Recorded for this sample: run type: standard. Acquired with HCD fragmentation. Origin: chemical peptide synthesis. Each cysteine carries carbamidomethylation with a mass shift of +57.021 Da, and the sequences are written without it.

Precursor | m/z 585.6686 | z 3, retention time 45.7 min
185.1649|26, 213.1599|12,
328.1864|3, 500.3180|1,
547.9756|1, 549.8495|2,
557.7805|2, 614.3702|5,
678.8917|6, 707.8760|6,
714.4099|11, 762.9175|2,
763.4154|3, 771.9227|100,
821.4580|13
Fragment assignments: 500.3180 y8++, 549.8495 y9++, 614.3702 y10++, 678.8917 y11++, 714.4099 y12++, 771.9227 y13++, 821.4580 y14++, 547.9756 y14+++, 213.1599 b2, 328.1864 b3, 762.9175 y13-H2O++, 763.4154 y13-NH3++, 185.1649 a2
Peptide: LVDAEEVARLWGLRK
Confidence: 99%
Monoisotopic mass: 1753.9839 Da
Error: +0.0 ppm
Intensity explained: 96%
Bond coverage: 7 of 14
Precursor neutral mass: 1753.984 Da
Order taken from the database: A8-K15